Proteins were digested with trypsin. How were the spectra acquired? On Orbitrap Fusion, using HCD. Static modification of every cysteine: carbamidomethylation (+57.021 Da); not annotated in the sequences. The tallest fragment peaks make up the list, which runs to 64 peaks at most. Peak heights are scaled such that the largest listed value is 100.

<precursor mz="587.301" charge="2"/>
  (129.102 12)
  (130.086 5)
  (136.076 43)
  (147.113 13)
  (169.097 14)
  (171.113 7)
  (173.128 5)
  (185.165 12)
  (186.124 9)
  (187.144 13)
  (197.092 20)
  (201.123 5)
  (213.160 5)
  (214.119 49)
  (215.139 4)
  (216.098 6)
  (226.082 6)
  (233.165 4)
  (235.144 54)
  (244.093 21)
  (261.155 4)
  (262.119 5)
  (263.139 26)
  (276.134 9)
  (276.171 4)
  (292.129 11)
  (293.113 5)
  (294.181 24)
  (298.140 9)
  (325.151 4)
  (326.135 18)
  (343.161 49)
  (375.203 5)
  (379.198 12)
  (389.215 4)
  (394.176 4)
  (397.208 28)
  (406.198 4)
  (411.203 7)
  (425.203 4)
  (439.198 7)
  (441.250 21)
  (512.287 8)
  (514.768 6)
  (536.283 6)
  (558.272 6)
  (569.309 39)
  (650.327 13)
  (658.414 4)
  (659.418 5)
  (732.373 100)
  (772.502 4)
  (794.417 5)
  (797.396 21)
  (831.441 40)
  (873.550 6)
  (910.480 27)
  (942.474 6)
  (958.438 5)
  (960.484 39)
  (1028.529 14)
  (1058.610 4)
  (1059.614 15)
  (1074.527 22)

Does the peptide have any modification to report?
No modifications to list.

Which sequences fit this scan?
VNEVYGAFFK [confident]

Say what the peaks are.
129.102 y1-H2O, 130.086 y1-NH3, 136.076 immonium Y, 147.113 y1, 186.124 a2, 197.092 b2-NH3, 214.119 b2, 216.098 int(NE-CO), 226.082 int(NE-H2O), 235.144 int(VY-CO), 244.093 int(NE), 263.139 int(VY), 276.134 int(GAF), 276.171 y2-H2O, 292.129 int(YGA), 294.181 y2, 325.151 b3-H2O, 326.135 b3-NH3, 343.161 b3, 425.203 b4-NH3, 439.198 int(YGAF), 441.250 y3, 512.287 y4, 569.309 y5, 732.373 y6, 831.441 y7, 942.474 y8-H2O, 960.484 y8, 1074.527 y9